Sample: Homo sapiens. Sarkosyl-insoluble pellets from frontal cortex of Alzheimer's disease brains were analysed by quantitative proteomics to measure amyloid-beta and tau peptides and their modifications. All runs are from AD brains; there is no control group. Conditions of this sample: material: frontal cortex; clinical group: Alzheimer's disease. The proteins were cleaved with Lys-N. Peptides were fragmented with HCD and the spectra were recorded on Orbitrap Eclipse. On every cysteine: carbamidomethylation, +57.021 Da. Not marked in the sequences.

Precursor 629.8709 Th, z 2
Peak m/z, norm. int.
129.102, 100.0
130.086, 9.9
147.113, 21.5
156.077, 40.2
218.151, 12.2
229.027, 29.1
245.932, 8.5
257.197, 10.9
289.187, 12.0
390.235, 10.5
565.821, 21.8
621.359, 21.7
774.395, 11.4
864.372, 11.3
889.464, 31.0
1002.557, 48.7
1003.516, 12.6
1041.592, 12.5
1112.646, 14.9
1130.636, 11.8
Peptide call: KKIEQELTAAK
Match confidence: 99%
Also possible: -
PTMs: none
Error: -1.6 ppm
Cleavages seen: 7 of 10
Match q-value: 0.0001
Organism: Homo sapiens
Precursor neutral mass: 1257.727 Da
Order not fixed by the main ion series: E4-L7
Ions assigned: y1-H2O (129.10), y9 (1002.56), y8 (889.46), y10²⁺ (565.82), precursor-NH3²⁺ (621.36), y1 (147.11), b10 (1112.65), b9 (1041.59), y2 (218.15), y3 (289.19), y10 (1130.64), b2 (257.20), y4 (390.24), y1-NH3 (130.09)